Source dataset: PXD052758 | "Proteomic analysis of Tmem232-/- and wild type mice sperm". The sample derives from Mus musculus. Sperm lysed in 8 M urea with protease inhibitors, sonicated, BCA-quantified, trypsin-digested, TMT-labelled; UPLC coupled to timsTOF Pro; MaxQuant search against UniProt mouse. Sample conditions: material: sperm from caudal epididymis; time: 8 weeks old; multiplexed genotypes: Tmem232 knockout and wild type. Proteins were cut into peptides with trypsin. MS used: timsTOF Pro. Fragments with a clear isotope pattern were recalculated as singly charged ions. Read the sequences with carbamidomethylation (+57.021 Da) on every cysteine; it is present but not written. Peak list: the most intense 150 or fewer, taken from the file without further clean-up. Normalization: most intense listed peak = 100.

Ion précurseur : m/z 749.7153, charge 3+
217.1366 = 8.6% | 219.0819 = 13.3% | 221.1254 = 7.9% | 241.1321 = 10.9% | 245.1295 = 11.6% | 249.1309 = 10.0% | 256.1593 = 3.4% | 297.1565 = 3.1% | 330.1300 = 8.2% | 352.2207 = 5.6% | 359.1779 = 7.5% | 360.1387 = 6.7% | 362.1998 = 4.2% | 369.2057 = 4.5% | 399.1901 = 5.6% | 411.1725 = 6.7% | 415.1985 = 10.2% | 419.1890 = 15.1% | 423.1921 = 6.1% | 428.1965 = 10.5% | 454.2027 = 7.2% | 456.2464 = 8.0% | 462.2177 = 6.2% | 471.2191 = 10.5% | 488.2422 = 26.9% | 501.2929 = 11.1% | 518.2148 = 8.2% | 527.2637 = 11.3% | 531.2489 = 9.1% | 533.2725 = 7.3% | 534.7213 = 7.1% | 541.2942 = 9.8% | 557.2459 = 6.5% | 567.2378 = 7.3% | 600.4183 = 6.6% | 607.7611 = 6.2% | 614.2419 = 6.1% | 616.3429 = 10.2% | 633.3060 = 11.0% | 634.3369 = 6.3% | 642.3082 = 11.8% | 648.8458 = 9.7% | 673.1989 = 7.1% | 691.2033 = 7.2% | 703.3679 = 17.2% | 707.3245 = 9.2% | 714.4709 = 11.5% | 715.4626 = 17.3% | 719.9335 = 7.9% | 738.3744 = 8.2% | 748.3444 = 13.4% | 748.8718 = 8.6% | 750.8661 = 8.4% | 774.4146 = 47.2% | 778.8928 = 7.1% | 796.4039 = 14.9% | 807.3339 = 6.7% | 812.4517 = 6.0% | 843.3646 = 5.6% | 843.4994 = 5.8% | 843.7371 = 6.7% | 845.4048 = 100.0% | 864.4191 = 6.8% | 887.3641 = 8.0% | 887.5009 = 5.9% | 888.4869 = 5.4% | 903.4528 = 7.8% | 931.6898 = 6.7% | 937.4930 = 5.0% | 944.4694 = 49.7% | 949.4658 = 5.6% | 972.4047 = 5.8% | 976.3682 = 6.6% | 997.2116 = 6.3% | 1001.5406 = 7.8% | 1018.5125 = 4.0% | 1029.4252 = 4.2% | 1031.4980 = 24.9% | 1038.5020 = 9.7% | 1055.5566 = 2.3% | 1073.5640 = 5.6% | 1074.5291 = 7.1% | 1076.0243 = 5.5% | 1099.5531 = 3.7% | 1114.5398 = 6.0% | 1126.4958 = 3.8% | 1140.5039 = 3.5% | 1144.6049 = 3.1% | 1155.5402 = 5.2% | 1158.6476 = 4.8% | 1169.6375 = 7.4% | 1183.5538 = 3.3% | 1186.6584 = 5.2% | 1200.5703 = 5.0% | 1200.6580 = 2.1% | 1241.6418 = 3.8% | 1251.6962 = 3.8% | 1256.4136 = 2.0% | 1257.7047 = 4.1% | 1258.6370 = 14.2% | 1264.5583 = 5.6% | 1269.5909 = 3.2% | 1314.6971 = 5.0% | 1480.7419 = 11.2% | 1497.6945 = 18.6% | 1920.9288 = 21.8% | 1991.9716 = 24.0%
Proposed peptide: VGVADVDYNELANIASKPSER - high, 99%
Formula: C96H155N27O35
Calculated mass: 2246.1179 Da
Protein match: Collagen alpha-1(XII) chain (Col12a1, Q60847)
Protein positions: 2460-2480
Organism: Mus musculus
Precursor neutral mass: 2246.124 Da
Termini: one end was not made by the enzyme
Peak identities: y(15)-NH3^2 = 845.4048 | y(7) = 774.4146 | y(4) = 488.2422 | y(18) = 1991.9716 | y(17) = 1920.9288 | y(6) = 703.3679 | y(14)^2 = 796.4039 | y(4)-NH3 = 471.2191 | y(5) = 616.3429 | b(6) = 541.2942 | y(12)-H2O^2 = 648.8458 | internal-DVD = 330.1300 | y(9) = 1001.5406 | y(16)^2 = 903.4528 | y(20)^2 = 1074.5291 | y(8) = 887.5009 | y(12) = 1314.6971 | y(10)-NH3 = 1055.5566